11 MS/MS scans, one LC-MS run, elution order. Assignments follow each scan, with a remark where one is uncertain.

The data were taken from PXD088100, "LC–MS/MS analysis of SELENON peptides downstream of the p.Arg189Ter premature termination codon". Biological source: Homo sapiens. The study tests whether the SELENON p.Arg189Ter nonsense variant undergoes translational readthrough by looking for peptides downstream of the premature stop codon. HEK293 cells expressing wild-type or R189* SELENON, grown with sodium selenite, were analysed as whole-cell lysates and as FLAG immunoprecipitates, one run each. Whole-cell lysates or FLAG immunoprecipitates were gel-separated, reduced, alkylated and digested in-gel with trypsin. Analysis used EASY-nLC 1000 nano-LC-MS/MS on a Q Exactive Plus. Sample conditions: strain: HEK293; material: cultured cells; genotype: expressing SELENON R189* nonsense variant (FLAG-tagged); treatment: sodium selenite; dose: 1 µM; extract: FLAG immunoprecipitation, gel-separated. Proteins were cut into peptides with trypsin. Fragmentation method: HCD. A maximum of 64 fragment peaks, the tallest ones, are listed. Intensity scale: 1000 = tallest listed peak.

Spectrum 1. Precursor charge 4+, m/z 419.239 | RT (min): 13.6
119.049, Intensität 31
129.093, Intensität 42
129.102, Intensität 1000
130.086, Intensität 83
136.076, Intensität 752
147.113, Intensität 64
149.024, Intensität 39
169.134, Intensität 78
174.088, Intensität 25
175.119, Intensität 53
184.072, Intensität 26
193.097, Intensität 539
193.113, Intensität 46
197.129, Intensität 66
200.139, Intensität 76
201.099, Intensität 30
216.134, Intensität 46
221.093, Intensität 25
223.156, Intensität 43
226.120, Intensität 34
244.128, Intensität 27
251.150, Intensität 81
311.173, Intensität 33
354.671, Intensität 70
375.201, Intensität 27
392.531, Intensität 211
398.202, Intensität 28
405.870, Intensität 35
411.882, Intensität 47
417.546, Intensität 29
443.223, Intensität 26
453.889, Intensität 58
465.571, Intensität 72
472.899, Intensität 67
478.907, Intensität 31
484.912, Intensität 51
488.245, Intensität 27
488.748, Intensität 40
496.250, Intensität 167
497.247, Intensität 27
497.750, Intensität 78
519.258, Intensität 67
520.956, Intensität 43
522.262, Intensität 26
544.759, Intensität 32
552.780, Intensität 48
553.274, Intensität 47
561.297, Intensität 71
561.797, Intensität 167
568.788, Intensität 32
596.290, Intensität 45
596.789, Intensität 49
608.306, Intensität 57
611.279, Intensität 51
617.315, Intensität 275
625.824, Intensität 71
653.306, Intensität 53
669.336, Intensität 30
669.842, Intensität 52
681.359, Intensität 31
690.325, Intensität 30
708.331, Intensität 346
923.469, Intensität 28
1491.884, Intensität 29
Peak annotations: 175.119 -> y1 +R; 496.250 -> y4 +SAY; 611.279 -> y5 +D; 708.331 -> y6 +P; 354.671 -> y6^2; 923.469 -> y8 +SK; 519.258 -> y9^2 +N; 568.788 -> y10^2 +V; 617.315 -> y11^2 +P; 411.882 -> y11^3; 681.359 -> y12^2 +K; 520.956 -> y14^3 +KA; 690.325 -> y6-H2O; 608.306 -> y11-H2O^2; 311.173 -> int. PVN; 398.202 -> int. PVNS; 136.076 -> Y immonium
Peptide candidates: {"IKAKPVNSKPDSAYR": "99%"}

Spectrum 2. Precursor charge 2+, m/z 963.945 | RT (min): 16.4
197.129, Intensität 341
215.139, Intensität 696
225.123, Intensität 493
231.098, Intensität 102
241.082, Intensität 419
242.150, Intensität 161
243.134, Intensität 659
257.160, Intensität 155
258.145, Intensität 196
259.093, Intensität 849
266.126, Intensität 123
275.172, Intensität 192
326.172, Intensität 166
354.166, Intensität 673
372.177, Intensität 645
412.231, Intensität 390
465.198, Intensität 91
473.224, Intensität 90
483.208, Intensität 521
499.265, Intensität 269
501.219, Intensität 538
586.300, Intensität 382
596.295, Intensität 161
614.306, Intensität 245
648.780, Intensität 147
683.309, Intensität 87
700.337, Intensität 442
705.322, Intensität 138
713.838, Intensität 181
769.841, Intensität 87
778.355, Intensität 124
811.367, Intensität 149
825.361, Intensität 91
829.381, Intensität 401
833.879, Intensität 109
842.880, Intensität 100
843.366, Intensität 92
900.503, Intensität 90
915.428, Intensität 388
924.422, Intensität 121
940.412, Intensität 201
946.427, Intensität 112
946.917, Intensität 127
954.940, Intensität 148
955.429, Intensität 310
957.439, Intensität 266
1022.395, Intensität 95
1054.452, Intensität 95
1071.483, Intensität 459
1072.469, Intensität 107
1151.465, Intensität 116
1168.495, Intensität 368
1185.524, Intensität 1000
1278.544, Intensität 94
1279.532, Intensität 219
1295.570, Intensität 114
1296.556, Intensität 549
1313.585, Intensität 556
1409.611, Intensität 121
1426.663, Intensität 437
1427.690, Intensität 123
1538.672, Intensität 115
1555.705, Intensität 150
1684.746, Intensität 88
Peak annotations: 275.172 -> y2 +QK; 412.231 -> y3 +H; 499.265 -> y4 +S; 586.300 -> y5 +S; 700.337 -> y6 +N; 829.381 -> y7 +E; 957.439 -> y8 +Q; 1071.483 -> y9 +N; 1185.524 -> y10 +N; 1313.585 -> y11 +Q; 1426.663 -> y12 +L; 713.838 -> y12^2; 1555.705 -> y13 +E; 778.355 -> y13^2; 1684.746 -> y14 +E; 842.880 -> y14^2; 243.134 -> b2 +EL; 372.177 -> b3 +E; 501.219 -> b4 +E; 614.306 -> b5 +L; 257.160 -> y2-H2O; 258.145 -> y2-NH3; 683.309 -> y6-NH3; 811.367 -> y7-H2O; 940.412 -> y8-NH3; 1054.452 -> y9-NH3; 1168.495 -> y10-NH3; 1295.570 -> y11-H2O; 1296.556 -> y11-NH3; 648.780 -> y11-NH3^2; 705.322 -> y12-NH3^2; 1538.672 -> y13-NH3; 769.841 -> y13-NH3^2; 833.879 -> y14-H2O^2; 225.123 -> b2-H2O; 354.166 -> b3-H2O; 483.208 -> b4-H2O; 596.295 -> b5-H2O; 215.139 -> a2; 473.224 -> a4; 954.940 -> precursor-H2O^2; 955.429 -> precursor-NH3^2; 231.098 -> int. EE-CO; 241.082 -> int. EE-H2O; 242.150 -> int. LQ; 259.093 -> int. EE; 266.126 -> int. HQ
Peptide candidates: {"ELEELQNNQENSSHQK": "99%"}

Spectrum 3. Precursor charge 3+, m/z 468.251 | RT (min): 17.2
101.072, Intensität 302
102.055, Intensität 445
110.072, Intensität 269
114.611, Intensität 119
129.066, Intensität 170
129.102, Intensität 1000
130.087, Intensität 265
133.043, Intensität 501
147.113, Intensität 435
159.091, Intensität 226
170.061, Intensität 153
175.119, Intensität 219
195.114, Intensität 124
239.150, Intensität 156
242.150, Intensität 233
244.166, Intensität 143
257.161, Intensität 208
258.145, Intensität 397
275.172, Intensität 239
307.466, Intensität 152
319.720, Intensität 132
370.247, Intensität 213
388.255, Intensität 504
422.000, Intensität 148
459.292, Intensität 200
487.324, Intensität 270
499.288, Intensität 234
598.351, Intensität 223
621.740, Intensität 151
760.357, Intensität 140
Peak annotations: 147.113 -> y1 +K; 275.172 -> y2 +Q; 388.255 -> y3 +L; 487.324 -> y4 +V; 244.166 -> y4^2; 257.161 -> b2 +KQ; 370.247 -> b3 +L; 499.288 -> b4 +E; 129.102 -> y1-H2O; 130.087 -> y1-NH3; 258.145 -> y2-NH3; 598.351 -> y5-NH3; 239.150 -> b2-H2O; 242.150 -> int. QL; 101.072 -> Q immonium; 102.055 -> E immonium; 133.043 -> C(cam) immonium
Peptide candidates: {"KQLEC[+57.0215]EQVLQK": "99%"}

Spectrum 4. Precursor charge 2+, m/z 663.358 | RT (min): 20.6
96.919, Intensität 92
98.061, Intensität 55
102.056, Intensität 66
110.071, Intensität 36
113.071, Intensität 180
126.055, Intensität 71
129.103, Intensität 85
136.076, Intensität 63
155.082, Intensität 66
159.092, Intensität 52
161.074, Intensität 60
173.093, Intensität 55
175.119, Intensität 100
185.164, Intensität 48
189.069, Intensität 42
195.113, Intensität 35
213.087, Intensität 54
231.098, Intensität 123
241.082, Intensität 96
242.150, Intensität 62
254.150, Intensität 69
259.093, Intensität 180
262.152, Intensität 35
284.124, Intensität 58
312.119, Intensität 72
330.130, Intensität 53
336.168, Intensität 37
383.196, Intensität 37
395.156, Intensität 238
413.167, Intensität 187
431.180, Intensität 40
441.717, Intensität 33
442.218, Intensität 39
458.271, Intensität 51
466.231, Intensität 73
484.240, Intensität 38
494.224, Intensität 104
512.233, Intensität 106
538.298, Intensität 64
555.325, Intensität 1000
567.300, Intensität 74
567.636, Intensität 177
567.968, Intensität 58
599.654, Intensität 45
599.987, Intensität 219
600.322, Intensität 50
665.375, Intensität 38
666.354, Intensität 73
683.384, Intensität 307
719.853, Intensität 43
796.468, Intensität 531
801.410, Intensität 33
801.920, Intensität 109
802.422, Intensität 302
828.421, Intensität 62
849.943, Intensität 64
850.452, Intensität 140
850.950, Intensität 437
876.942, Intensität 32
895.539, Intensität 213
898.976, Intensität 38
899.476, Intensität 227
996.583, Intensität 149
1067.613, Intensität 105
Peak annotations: 175.119 -> y1 +R; 262.152 -> y2 +S; 458.271 -> y4 +PV; 555.325 -> y5 +P; 683.384 -> y6 +Q; 796.468 -> y7 +L; 895.539 -> y8 +V; 996.583 -> y9 +T; 1067.613 -> y10 +A; 259.093 -> b2 +EE; 330.130 -> b3 +A; 431.180 -> b4 +T; 538.298 -> y5-NH3; 665.375 -> y6-H2O; 666.354 -> y6-NH3; 241.082 -> b2-H2O; 312.119 -> b3-H2O; 413.167 -> b4-H2O; 512.233 -> b5-H2O; 102.056 -> a1; 231.098 -> a2; 155.082 -> int. AT-H2O; 173.093 -> int. AT; 195.113 -> int. PP; 242.150 -> int. LQ
Peptide candidates: {"EEATVLQPPVSR": "99%"}

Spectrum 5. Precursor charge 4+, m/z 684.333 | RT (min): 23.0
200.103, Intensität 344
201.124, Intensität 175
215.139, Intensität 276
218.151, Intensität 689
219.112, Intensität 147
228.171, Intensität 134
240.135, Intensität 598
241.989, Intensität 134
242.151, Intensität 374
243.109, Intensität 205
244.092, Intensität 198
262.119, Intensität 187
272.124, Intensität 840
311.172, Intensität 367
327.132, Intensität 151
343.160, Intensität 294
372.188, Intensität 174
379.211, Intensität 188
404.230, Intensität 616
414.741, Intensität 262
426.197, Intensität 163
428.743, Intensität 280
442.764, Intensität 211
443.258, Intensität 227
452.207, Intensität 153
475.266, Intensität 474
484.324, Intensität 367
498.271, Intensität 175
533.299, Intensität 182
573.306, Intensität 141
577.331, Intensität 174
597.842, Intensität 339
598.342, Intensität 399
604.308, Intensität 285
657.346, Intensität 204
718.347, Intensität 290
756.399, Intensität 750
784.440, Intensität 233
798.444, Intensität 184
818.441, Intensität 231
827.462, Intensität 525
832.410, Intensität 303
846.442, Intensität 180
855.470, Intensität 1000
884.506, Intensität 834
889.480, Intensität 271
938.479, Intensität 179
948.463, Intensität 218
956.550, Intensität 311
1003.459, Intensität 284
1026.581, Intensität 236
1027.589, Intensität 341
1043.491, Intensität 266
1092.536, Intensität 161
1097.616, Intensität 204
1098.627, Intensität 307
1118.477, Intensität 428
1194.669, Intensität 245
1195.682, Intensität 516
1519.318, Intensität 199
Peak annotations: 218.151 -> y2 +AK; 404.230 -> y3 +W; 475.266 -> y4 +A; 604.308 -> y5 +E; 718.347 -> y6 +N; 1003.459 -> y9 +GNN; 1118.477 -> y10 +D; 272.124 -> b3 +GDV; 343.160 -> b4 +A; 832.410 -> b8; 201.124 -> y2-NH3; 372.188 -> int. KDQ
Peptide candidates: {"GDVAFVKDQTVIQNTDGNNNEAWAK": "90%"}
Probable second peptide in the scan: KREEAAAVPAAAPDDLALLK, charge 3, m/z 683.72; its peaks: 756.399 -> b7; 855.470 -> b8; 884.506 -> y8; 1026.581 -> y10; 1097.616 -> y11; 1194.669 -> y12

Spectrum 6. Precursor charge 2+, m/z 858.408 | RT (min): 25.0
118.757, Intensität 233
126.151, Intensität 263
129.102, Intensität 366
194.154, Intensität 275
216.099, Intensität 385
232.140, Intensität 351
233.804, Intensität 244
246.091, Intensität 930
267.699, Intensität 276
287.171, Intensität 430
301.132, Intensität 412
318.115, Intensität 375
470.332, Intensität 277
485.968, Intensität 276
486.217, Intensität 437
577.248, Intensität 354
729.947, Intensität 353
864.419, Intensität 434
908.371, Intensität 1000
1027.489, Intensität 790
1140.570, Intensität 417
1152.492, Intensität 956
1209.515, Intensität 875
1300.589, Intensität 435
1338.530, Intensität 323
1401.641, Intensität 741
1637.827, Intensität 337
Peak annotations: 864.419 -> y7; 1027.489 -> y8 +Y; 1140.570 -> y9 +L; 1300.589 -> y10 +C[+57.0215]; 1401.641 -> y11 +T; 216.099 -> b3 +ASG
Peptide candidates: {"ASGVTC[+57.0215]LYFVEEGQR": "90%"}
Probable second peptide in the scan: MGGMEGPFGGGMENMGR, charge 2, m/z 857.84; its peaks: 232.140 -> y2; 246.091 -> b3; 908.371 -> y9; 1152.492 -> y11; 1209.515 -> y12

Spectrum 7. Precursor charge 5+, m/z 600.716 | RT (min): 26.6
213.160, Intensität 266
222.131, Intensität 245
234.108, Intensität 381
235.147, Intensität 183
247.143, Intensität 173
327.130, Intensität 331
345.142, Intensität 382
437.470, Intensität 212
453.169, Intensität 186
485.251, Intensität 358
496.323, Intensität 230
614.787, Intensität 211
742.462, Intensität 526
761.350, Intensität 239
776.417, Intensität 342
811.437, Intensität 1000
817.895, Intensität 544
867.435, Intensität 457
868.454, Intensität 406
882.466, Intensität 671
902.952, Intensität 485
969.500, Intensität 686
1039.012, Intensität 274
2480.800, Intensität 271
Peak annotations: 496.323 -> y4; 811.437 -> y7 +GEE; 882.466 -> y8 +A; 969.500 -> y9 +S; 485.251 -> y9^2; 1039.012 -> y19^2; 345.142 -> int. SAGE; 453.169 -> int. GEEH
Peptide candidates: {"LAVIEFHLGVNHIDTEELSAGEEHLVK": "60%"}

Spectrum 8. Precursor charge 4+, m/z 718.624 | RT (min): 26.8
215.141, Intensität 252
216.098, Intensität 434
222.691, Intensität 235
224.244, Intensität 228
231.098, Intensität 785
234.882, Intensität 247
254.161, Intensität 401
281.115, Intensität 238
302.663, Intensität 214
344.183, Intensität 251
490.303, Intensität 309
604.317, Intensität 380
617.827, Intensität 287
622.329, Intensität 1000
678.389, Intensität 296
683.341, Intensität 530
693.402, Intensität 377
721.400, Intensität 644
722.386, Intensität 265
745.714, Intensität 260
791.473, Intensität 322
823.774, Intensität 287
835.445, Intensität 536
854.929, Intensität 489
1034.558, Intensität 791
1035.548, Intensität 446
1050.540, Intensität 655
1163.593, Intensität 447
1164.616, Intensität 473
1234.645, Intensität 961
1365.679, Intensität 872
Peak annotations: 678.389 -> y5; 791.473 -> y6 +L; 1034.558 -> y9 +GGE; 1163.593 -> y10 +E; 1234.645 -> y11 +A; 617.827 -> y11^2; 1365.679 -> y12 +M; 683.341 -> y12^2; 254.161 -> b2 +RP; 622.329 -> b6; 721.400 -> b7 +V; 835.445 -> b8 +N; 1050.540 -> b11 +TGG; 854.929 -> b17^2; 604.317 -> b6-H2O; 302.663 -> b6-H2O^2; 693.402 -> a7; 216.098 -> int. NT; 231.098 -> int. TE; 344.183 -> int. ITE
Peptide candidates: {"RPPPSSVNTGGITEIMAEGGELEFVKR": "90%"}

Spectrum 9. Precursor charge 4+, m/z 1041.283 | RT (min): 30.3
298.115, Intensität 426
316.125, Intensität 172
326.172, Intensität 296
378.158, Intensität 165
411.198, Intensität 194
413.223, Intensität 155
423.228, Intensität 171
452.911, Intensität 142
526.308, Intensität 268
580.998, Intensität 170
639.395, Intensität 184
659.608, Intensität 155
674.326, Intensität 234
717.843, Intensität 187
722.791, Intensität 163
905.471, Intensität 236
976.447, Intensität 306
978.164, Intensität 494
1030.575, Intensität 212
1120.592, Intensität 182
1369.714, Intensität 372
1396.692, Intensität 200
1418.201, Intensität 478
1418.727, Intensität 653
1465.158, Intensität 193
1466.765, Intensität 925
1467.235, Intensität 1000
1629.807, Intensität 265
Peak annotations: 413.223 -> y3 +THR; 526.308 -> y4 +I; 639.395 -> y5 +I; 1030.575 -> y8 +FML; 1369.714 -> y25^2; 1418.201 -> y26^2 +P; 1466.765 -> y27^2 +P; 978.164 -> y27^3; 316.125 -> b3 +NNS; 905.471 -> b8; 298.115 -> b3-H2O; 411.198 -> b4-H2O; 674.326 -> b6-NH3; 326.172 -> int. PDL
Peptide candidates: {"NNSLYVLTPDLPPPSSSSHAGALQESLNQNFMLIITHR": "60%"}

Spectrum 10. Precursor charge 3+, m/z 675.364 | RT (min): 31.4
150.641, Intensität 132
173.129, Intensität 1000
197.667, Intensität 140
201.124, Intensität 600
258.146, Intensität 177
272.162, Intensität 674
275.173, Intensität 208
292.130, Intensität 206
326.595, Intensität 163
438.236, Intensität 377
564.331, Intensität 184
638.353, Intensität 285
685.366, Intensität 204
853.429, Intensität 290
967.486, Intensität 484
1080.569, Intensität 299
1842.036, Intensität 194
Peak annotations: 275.173 -> y2 +QK; 438.236 -> y3 +Y; 638.353 -> y5 +SL; 967.486 -> y8 +NSQ; 1080.569 -> y9 +L; 201.124 -> b2 +SL; 272.162 -> b3 +A; 258.146 -> y2-NH3; 173.129 -> a2; 292.130 -> int. YQ
Peptide candidates: {"SLAILESMVLNSQSLYQK": "90%"}

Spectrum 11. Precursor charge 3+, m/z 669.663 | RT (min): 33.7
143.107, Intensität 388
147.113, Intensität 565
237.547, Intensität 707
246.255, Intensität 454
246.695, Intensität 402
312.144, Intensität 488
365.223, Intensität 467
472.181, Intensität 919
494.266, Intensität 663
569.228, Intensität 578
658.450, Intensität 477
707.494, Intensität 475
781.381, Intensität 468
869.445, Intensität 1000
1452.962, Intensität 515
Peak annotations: 147.113 -> y1 +K; 365.223 -> y3 +AF; 494.266 -> y4 +E; 869.445 -> y7 +DFL; 472.181 -> b4; 569.228 -> b5 +P; 781.381 -> b7 +VI
Peptide candidates: {"NQDNPVIDEIDFLEAFK": "90%"}